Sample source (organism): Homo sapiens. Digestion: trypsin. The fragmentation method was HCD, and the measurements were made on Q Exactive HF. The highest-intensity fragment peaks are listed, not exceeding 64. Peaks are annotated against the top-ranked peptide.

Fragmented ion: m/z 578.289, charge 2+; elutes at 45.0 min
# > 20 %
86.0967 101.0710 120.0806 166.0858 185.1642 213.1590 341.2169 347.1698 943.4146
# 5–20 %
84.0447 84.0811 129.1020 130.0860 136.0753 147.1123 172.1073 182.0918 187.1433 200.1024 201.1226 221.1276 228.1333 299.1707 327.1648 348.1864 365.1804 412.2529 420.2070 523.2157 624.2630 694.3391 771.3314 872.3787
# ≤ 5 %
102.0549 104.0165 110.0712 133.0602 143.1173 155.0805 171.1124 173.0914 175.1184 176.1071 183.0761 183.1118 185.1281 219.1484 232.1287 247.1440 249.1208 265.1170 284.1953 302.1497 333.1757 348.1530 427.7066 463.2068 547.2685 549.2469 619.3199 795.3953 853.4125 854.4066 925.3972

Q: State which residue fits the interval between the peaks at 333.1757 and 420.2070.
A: With a residue mass of 87.0320, serine (S) matches the gap of 87.0313.

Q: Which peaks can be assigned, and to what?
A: y1+ 147.1123, y3+ 333.1757, y4+ 420.2070, y5+ 523.2157, y6+ 624.2630, y7+ 771.3314, y8+ 872.3787, y9+ 943.4146, b2+ 213.1590, b3+ 284.1953, y1-H2O+ 129.1020, y1-NH3+ 130.0860, y9-H2O+ 925.3972, y9-H2O++ 463.2068, a2+ 185.1642, internal-AT-H2O 155.0805, internal-AT 173.0914, internal-IA 185.1281, internal-TF-CO 221.1276, internal-TF 249.1208, imm. E-H2O 84.0447, imm. K-NH3 84.0811, imm. L/I 86.0967, imm. E 102.0549, imm. F 120.0806

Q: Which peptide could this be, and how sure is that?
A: VIATFTCSGEK (99%)

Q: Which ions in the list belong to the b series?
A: b2 and b3.

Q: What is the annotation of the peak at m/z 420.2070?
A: It is y4+ at m/z 420.2070: the last 4 residues (SGEK), charge 1+.

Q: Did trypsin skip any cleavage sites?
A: No.

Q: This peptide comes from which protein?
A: 4-trimethylaminobutyraldehyde dehydrogenase (ALDH9A1, P49189), residues 39 to 49.